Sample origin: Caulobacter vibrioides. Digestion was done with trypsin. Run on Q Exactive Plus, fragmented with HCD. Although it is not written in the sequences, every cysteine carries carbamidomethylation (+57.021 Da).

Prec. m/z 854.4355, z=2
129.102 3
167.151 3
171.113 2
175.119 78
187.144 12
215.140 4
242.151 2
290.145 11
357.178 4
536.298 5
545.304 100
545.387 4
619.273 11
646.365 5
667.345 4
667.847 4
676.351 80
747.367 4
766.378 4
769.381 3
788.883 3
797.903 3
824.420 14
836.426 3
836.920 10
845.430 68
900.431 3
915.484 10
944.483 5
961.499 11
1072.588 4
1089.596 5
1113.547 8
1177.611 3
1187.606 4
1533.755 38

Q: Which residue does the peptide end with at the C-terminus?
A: R, that is, arginine.

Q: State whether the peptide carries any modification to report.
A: No reportable modification.

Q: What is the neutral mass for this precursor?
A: M = (m/z − 1.00728) × 2 = 1706.856 Da.

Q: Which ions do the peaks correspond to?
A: 545.304 y9(2+); 676.351 y11(2+); 175.119 y1; 845.430 prec-H2O(2+); 1533.755 b14; 619.273 b6; 290.145 y2; 961.499 y8; 944.483 y8-NH3; 536.298 y9-H2O(2+); 1089.596 y9; 646.365 y5; 667.847 y11-NH3(2+); 747.367 b7; 667.345 y11-H2O(2+); 357.178 b4; 1187.606 y10-NH3; 1072.588 y9-NH3; 769.381 y13(2+); 788.883 y14-H2O(2+); 797.903 y14(2+); 171.113 b2; 242.151 b3

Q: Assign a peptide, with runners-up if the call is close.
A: IGADFDKSVESIRDR (99%)

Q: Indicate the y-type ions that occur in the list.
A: y1, y2, y5, y8, y9, y11, y13 and y14.

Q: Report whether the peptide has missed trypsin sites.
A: Yes; the enzyme missed 2, after K7 and R13.

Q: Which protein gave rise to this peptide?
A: Elongation factor G (fusA, B8H414), residues 140 to 154.